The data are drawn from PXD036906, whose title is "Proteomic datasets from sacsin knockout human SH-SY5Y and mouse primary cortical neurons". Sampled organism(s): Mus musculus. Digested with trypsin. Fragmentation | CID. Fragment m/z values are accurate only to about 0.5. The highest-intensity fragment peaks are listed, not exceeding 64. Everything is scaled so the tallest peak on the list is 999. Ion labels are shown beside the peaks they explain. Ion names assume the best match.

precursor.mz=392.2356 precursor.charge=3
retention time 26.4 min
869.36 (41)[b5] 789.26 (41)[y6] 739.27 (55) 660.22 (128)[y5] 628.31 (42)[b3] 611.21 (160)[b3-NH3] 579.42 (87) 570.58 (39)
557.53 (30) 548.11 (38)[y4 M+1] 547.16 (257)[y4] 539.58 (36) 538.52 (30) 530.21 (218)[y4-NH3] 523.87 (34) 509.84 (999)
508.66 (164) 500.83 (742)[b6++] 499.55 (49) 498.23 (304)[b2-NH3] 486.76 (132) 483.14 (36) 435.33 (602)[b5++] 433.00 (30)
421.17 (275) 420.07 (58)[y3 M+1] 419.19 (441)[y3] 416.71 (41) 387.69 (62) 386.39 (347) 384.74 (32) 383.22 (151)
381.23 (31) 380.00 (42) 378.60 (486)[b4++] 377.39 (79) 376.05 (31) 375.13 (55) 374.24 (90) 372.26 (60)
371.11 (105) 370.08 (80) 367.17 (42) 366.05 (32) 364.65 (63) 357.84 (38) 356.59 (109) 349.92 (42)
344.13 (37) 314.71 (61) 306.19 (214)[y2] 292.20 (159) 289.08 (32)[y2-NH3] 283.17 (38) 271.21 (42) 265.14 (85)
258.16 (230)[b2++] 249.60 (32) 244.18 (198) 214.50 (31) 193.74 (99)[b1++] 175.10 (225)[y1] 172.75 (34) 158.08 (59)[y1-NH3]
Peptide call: (tmt)-REIQIMR
Certainty: uncertain
Competing matches: (tmt)-RELQIMR (uncertain)
Neutral mass: 1173.685 Da